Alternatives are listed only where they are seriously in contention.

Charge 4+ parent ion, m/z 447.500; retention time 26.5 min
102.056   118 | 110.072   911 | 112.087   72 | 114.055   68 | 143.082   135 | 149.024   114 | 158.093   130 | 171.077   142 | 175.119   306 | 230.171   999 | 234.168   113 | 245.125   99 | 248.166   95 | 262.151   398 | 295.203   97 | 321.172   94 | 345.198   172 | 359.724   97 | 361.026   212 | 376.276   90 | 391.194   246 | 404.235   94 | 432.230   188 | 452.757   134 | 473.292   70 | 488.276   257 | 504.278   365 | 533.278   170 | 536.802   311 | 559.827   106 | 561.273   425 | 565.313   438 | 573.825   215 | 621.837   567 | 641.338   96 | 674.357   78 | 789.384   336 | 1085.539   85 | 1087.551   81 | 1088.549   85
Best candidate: [TMT6plex]-DSELDK[TMT6plex]HLESR [very strong, 99%]
PTMs: a TMT 6/10/11-plex tag on the N-terminus and a TMT 6/10/11-plex tag on K6
Molecular formula: C70[13C]8H129N19[15N]2O26
Calculated monoisotopic mass: 1785.9627 Da
Backbone bonds with an ion: 10 of 10
Source protein: Protein phosphatase 1B (Ppm1b, P36993)
Protein positions: 309-319
Species: Mus musculus
Precursor neutral mass: 1785.971 Da
Annotated peaks:
102.056   118 = Imm-E | 110.072   911 = Imm-H | 112.087   72 = Imm-R-NH3 | 114.055   68 = ? | 143.082   135 = ? | 149.024   114 = ? | 158.093   130 = y1-NH3 | 171.077   142 = ? | 175.119   306 = y1 | 230.171   999 = whole tag | 234.168   113 = ? | 245.125   99 = y2-NH3 | 248.166   95 = ? | 262.151   398 = y2 | 295.203   97 = ? | 321.172   94 = y5++ | 345.198   172 = b1 | 359.724   97 = ? | 361.026   212 = ? | 376.276   90 = ? | 391.194   246 = y3 | 404.235   94 = a2 | 432.230   188 = b2 | 452.757   134 = ? | 473.292   70 = internal DK[TMT6plex] | 488.276   257 = ? | 504.278   365 = y4 | 533.278   170 = a3 | 536.802   311 = ? | 559.827   106 = ? | 561.273   425 = b3 | 565.313   438 = b6-NH3++ | 573.825   215 = b6++ | 621.837   567 = ? | 641.338   96 = y5 | 674.357   78 = b4 | 789.384   336 = b5 | 1085.539   85 = ? | 1087.551   81 = ? | 1088.549   85 = ?

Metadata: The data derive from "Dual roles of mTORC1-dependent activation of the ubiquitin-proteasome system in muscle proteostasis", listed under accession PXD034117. Organism of origin: Mus musculus. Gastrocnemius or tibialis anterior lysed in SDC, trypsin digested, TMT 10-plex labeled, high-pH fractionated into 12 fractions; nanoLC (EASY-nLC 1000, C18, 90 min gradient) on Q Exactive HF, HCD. Recorded for this sample: material: skeletal muscle. Cleaved with trypsin. The instrument used was Q Exactive HF.